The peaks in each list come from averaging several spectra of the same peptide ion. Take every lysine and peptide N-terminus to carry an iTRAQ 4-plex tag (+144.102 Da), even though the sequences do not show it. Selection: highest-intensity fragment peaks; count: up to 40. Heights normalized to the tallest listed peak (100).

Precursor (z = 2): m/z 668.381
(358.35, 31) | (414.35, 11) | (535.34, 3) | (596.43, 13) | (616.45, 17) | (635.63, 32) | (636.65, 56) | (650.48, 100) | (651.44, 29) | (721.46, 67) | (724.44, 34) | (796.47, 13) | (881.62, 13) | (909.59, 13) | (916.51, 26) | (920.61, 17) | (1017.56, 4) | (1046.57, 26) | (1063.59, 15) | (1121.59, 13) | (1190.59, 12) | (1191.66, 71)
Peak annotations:
y4: 650.48
y5 +A: 721.46
y8 +LTQ: 1063.59
b8: 916.51
y8-NH3: 1046.57
a3: 358.35
a9: 1017.56
y4 13C: 651.44
Possible peptides:
1) AGLTQAVMEK (90%)
Mods: only the fixed ones
Matched intensity: 48%
Cleavages seen: 4 of 9
Order taken from the database: A1-G2, L3-Q5, V7-M8, E9-K10

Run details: The sample comes from Arabidopsis thaliana. Precursors were fragmented using CID. MS2 resolution: low (0.5 m/z tolerance).